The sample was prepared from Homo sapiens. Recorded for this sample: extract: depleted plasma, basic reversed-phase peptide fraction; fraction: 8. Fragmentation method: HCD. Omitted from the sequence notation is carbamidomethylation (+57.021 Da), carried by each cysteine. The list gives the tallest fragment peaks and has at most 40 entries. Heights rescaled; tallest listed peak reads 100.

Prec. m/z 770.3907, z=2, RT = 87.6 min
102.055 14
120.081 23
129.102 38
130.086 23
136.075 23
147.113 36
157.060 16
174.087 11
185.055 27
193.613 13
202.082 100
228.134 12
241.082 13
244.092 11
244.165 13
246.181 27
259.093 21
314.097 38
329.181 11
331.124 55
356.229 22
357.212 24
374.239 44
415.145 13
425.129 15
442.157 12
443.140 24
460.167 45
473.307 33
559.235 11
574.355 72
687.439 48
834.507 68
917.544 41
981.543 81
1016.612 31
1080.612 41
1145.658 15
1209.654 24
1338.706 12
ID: SNEEVM(ox)FLTVQVK
Confidence: 99%
Other candidates: none
Molecular formula: C67H110N16O23S; Monoisotopic mass: 1538.7650 Da; Explained intensity: 92%; Cleavages seen: 11 of 12; Organism: Homo sapiens; Observed mass: 1538.767 Da; Residues whose order the peaks leave open: S1-N2
Labelled peaks: y1 at 147.11; y2 at 246.18; y3 at 374.24; y4 at 473.31; y5 at 574.36; y6 at 687.44; y7 at 834.51; y8 at 981.54; y9 at 1080.61; y10 at 1209.65; y11 at 1338.71; b2 at 202.08; b3 at 331.12; b4 at 460.17; b5 at 559.24; y1-H2O at 129.10; y1-NH3 at 130.09; y3-H2O at 356.23; y3-NH3 at 357.21; y8-CH4SO at 917.54; y9-CH4SO at 1016.61; y10-CH4SO at 1145.66; b2-NH3 at 185.06; b3-NH3 at 314.10; b4-H2O at 442.16; b4-NH3 at 443.14; a2 at 174.09; internal-VQ at 228.13; internal-EE-H2O at 241.08; internal-NE at 244.09; internal-EE at 259.09; internal-TVQ at 329.18; imm E at 102.06; imm F at 120.08